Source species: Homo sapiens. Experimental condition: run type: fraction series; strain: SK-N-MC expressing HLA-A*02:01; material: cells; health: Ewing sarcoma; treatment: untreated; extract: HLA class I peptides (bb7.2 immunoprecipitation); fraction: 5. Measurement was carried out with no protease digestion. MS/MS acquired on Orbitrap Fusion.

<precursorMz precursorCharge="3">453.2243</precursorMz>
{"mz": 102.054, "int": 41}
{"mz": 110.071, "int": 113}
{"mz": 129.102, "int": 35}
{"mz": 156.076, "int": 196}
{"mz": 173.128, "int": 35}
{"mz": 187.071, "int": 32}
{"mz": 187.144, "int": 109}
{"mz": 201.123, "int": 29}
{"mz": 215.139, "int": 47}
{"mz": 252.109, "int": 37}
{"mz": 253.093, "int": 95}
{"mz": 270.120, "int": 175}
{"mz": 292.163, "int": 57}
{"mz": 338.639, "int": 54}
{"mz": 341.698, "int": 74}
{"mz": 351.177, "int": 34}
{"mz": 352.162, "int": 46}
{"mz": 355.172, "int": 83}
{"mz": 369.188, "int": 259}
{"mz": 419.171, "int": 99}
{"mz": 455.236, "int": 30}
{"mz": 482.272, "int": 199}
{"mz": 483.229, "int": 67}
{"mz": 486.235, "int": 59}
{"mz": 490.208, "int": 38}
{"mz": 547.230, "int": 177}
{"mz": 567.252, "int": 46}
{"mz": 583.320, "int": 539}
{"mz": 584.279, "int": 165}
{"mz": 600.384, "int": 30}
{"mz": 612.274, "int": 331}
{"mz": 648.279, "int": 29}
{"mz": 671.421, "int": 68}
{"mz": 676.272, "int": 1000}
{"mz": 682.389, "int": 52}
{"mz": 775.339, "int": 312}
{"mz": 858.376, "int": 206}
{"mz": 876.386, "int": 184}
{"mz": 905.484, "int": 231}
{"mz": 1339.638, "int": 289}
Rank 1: RM[+15.9949]DAGEVTLVNH
ID confidence: 0.99
Other contenders: none found
Formula: C55H92N18O20S
Calculated monoisotopic mass: 1356.6456 Da
Share of listed intensity explained: 84%
Backbone bonds with an ion: 9 of 11
Observed mass: 1356.651 Da
Peak identities:
{"mz": 102.054, "int": 41} = imm. E
{"mz": 110.071, "int": 113} = imm. H
{"mz": 129.102, "int": 35} = ?
{"mz": 156.076, "int": 196} = y1
{"mz": 173.128, "int": 35} = internal VT-CO
{"mz": 187.071, "int": 32} = internal DA
{"mz": 187.144, "int": 109} = internal TL-CO
{"mz": 201.123, "int": 29} = internal VT
{"mz": 215.139, "int": 47} = internal TL
{"mz": 252.109, "int": 37} = y2-H2O
{"mz": 253.093, "int": 95} = y2-NH3
{"mz": 270.120, "int": 175} = y2
{"mz": 292.163, "int": 57} = y5++
{"mz": 338.639, "int": 54} = b6++
{"mz": 341.698, "int": 74} = y6++
{"mz": 351.177, "int": 34} = y3-H2O
{"mz": 352.162, "int": 46} = y3-NH3
{"mz": 355.172, "int": 83} = b3-CH4SO
{"mz": 369.188, "int": 259} = y3
{"mz": 419.171, "int": 99} = b3
{"mz": 455.236, "int": 30} = ?
{"mz": 482.272, "int": 199} = y4
{"mz": 483.229, "int": 67} = b5-CH4SO
{"mz": 486.235, "int": 59} = b9-H2O++
{"mz": 490.208, "int": 38} = b4
{"mz": 547.230, "int": 177} = b5
{"mz": 567.252, "int": 46} = ?
{"mz": 583.320, "int": 539} = y5
{"mz": 584.279, "int": 165} = ?
{"mz": 600.384, "int": 30} = ?
{"mz": 612.274, "int": 331} = b6-CH4SO
{"mz": 648.279, "int": 29} = a6
{"mz": 671.421, "int": 68} = ?
{"mz": 676.272, "int": 1000} = b6
{"mz": 682.389, "int": 52} = y6
{"mz": 775.339, "int": 312} = b7
{"mz": 858.376, "int": 206} = b8-H2O
{"mz": 876.386, "int": 184} = b8
{"mz": 905.484, "int": 231} = ?
{"mz": 1339.638, "int": 289} = ?